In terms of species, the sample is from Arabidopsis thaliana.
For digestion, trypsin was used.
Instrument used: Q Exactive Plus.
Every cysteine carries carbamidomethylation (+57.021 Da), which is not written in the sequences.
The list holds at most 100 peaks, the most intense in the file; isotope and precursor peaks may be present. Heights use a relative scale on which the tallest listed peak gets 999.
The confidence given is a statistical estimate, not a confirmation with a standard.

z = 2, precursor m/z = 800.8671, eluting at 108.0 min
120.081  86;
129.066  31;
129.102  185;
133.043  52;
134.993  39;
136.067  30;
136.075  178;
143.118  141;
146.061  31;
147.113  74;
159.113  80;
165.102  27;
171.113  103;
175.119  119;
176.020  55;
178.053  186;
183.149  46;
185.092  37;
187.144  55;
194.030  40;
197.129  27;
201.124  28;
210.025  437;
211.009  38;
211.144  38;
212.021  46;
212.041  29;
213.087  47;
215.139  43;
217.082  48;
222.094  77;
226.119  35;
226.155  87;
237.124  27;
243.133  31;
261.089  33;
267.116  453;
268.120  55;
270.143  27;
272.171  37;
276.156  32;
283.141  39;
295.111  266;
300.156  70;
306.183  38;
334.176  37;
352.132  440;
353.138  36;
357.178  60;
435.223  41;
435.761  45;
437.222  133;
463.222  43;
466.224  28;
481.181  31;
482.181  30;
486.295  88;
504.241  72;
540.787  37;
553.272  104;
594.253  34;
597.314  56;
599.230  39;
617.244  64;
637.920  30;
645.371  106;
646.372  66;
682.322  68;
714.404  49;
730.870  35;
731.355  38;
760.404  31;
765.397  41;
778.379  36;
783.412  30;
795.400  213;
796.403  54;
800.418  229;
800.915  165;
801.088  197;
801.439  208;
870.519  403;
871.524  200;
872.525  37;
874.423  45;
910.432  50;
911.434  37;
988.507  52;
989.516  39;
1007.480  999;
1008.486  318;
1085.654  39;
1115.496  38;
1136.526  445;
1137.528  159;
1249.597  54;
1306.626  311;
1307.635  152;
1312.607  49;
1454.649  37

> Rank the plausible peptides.
MYGIEPDLETYNR
Confidence: 0.99

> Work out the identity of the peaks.
1007.48 (y8); 267.12 (a2); 1136.53 (y9); 352.13 (b3); 1008.49 (y8 M+1); 1306.63 (y11); 295.11 (b2); 795.40 (y6); 136.08 (imm Y); 1137.53 (y9 M+1); 1307.64 (y11 M+1); 143.12 (int(GI-CO)); 175.12 (y1); 553.27 (y4); 171.11 (int(GI)); 504.24 (y8^2+); 300.16 (int(GIE)); 682.32 (y5); 268.12 (a2 M+1); 796.40 (y6 M+1); 1249.60 (y10); 910.43 (y7); 213.09 (int(PD)); 463.22 (int(YGIE)); 215.14 (int(IE-CO)); 185.09 (int(PD-CO)); 334.18 (int(YGI)); 911.43 (y7 M+1); 353.14 (b3 M+1); 778.38 (y6-NH3); 594.25 (b5); 243.13 (int(IE))

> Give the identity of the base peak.
The ion observed at m/z 1007.480 is y8. It represents the last 8 residues (PDLETYNR), charge 1+.

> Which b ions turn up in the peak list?
b2, b3 and b5.